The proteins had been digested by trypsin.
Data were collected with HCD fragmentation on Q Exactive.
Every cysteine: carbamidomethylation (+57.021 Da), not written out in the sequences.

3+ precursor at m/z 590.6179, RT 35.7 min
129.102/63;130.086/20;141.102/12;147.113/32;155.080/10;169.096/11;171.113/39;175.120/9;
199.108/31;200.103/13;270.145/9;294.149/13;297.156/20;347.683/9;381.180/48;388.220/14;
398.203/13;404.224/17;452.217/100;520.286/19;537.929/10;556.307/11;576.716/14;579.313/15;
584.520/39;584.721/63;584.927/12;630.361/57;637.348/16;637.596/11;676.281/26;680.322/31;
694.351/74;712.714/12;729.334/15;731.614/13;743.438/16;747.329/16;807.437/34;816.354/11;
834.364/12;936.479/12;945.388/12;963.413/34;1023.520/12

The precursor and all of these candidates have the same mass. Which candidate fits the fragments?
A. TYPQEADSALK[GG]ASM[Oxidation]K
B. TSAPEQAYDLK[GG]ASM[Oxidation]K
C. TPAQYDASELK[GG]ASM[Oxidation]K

Choice C (TPAQYDASELK[GG]ASM[Oxidation]K).

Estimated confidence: 99%
Fragment ions:
129.102 y1-H2O
130.086 y1-NH3
141.102 internal PA-CO
147.113 y1
169.096 internal PA
171.113 a2
199.108 b2
200.103 internal AQ
270.145 b3
294.149 y2
297.156 internal PAQ
347.683 y5++
381.180 y3
388.220 y4-CH4SO
398.203 b4
404.224 y6++
452.217 y4
556.307 internal ELK[GG]A
694.351 y5
743.438 y6-CH4SO
747.329 b7
807.437 y6
816.354 b8-H2O
834.364 b8
936.479 y7
945.388 b9-H2O
963.413 b9
1023.520 y8